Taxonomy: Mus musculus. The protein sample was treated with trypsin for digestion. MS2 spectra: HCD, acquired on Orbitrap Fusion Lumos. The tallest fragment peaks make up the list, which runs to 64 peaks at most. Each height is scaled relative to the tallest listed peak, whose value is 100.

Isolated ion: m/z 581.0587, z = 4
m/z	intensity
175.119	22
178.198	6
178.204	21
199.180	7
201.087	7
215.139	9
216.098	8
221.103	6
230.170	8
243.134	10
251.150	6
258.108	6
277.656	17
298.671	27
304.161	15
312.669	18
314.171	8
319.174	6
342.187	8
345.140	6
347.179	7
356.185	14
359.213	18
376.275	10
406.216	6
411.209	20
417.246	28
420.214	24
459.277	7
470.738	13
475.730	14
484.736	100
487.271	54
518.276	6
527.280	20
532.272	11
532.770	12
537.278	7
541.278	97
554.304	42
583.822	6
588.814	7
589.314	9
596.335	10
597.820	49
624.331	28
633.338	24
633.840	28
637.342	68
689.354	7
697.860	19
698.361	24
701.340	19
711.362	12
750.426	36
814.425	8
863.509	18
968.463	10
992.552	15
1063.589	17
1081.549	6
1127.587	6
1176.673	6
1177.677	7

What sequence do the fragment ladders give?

The 4+ precursor ion, m/z 581.0587, has neutral mass 2320.206 Da.

y series, C-terminal residue first, counted from water plus a proton (19.018):
y1 175.119: +156.101 = R
y2 304.161: +129.042 = E
y3 417.246: +113.085 = L/I
y4 554.304: +137.058 = H
y5 701.340: +147.036 = M(+15.99)
y6 814.425: +113.085 = L/I
y? 1127.587: +313.162 = residues left unassigned
The last y ion falls 1193.63 short of MH+, which corresponds to residues left unassigned

Stepping through the b ions from the N-terminus, beginning from a proton (1.007):
b1 359.213: +358.206 = E with the terminal +229.16
b2 487.271: +128.058 = Q
b3 624.331: +137.060 = H
b4 711.362: +87.031 = S
b6 968.463: +257.101 = possibly A + W, or C(+57.02) + P, or E + Q (order not shown)
b7 1081.549: +113.086 = L/I

b 1081.549 plus y 1127.587 differs from the neutral mass plus two protons by 113.08 = L/I

Reading, N- to C-terminus: (+229.16)-EQHS[257.101]LL[313.162]LM(+15.99)HLER (unresolved stretches are given as masses). L = Leu or Ile.

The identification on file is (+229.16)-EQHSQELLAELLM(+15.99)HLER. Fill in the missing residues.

QE weighs 257.101, for the gap of 257.101.
AEL weighs 313.164, for the gap of 313.162.
The peptide's calculated mass is 2320.205 Da.

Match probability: 99%
Annotated peaks: 175.119 (y1) | 201.087 (internal-AE) | 215.139 (internal-EL-28) | 216.098 (internal-SQ) | 230.170 (cleaved tag) | 243.134 (internal-EL) | 251.150 (internal-HL) | 258.108 (internal-QE) | 277.656 (y4^2+) | 304.161 (y2) | 312.669 (b3^2+) | 314.171 (internal-LAE) | 345.140 (internal-SQE) | 347.179 (b4-18^2+) | 356.185 (b4^2+) | 359.213 (b1) | 411.209 (b5-18^2+) | 417.246 (y3) | 420.214 (b5^2+) | 459.277 (a2) | 475.730 (b6-18^2+) | 484.736 (b6^2+) | 487.271 (b2) | 532.272 (b7-18^2+) | 532.770 (b7-18^2+ 13C) | 537.278 (y4-17) | 541.278 (b7^2+) | 554.304 (y4) | 588.814 (b8-18^2+) | 589.314 (b8-18^2+ 13C) | 596.335 (a3) | 597.820 (b8^2+) | 624.331 (b3) | 633.338 (b9^2+) | 633.840 (b9^2+ 13C) | 637.342 (y5-64) | 697.860 (b10^2+) | 698.361 (b10^2+ 13C) | 701.340 (y5) | 711.362 (b4) | 750.426 (y6-64) | 814.425 (y6) | 863.509 (y7-64) | 968.463 (b6) | 992.552 (y8-64) | 1063.589 (y9-64) | 1081.549 (b7) | 1127.587 (y9) | 1176.673 (y10-64) | 1177.677 (y10-64 13C)